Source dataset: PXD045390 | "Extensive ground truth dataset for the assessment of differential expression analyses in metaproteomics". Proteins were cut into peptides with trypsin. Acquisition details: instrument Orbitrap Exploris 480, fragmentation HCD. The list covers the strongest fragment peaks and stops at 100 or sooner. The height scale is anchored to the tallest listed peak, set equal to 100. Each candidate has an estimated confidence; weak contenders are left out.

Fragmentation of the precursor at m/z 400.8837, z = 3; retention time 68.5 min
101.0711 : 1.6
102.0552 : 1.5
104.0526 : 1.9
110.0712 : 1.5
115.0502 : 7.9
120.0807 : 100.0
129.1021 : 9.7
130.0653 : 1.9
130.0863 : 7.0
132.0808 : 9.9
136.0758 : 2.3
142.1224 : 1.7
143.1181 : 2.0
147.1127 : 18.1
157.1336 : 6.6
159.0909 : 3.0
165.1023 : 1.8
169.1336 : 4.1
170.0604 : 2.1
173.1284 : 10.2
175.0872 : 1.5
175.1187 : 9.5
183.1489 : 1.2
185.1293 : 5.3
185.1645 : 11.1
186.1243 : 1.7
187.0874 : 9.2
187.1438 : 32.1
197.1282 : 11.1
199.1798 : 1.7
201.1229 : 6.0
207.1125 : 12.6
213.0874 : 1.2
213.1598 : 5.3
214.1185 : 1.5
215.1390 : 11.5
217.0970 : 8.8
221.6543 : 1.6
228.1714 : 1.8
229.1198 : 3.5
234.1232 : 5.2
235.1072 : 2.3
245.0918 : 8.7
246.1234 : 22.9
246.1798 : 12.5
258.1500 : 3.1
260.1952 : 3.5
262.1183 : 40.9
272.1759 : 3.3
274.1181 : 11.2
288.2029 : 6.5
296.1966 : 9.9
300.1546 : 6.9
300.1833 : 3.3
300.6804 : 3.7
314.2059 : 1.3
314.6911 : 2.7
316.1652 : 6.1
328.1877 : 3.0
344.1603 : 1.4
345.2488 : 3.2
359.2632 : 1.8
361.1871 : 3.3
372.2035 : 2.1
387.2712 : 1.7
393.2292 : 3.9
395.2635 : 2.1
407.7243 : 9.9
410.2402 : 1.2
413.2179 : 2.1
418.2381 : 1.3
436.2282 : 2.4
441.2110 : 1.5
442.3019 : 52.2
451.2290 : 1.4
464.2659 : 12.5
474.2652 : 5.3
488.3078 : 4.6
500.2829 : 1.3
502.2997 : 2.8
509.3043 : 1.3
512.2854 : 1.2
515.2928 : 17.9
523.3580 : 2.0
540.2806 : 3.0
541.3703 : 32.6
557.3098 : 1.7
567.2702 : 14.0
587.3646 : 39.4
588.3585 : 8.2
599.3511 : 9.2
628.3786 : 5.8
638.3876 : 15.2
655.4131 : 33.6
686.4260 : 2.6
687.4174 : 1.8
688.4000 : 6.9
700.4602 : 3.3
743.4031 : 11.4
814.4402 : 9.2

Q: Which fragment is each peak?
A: {"y1": 175.12, "y3": 418.24, "y4": 515.29, "y4^2+": 258.15, "y5": 628.38, "y5^2+": 314.69, "y6": 743.40, "y6^2+": 372.20, "y7": 814.44, "y7^2+": 407.72, "y8^2+": 464.27, "y9^2+": 557.31, "b2": 274.12, "a2": 246.12, "immonium W": 159.09}

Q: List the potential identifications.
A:
1) SWIADLPKDR	99%
Probable co-eluting peptide: FNVPVVK, charge 2, m/z 401.74; its peaks: y1 147.11, y2 246.18, b2 262.12, y3 345.25, b3 361.19, y4 442.30, y5 541.37, y6 655.41